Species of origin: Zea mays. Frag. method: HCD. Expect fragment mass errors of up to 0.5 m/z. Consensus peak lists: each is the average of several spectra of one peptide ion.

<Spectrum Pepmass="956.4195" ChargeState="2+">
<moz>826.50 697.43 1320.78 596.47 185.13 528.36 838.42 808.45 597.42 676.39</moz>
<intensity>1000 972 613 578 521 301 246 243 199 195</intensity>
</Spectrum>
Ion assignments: 596.47 -> y6; 697.43 -> y7; 826.50 -> y8; 1320.78 -> y12; 808.45 -> y8-H2O; 597.42 -> y6 13C
Possible sequences: {"M[Oxidation]EEGEFYAIETFGSTGK": "probable, 90%"}
Mods: oxidation on M1 | Share of listed intensity explained: 74%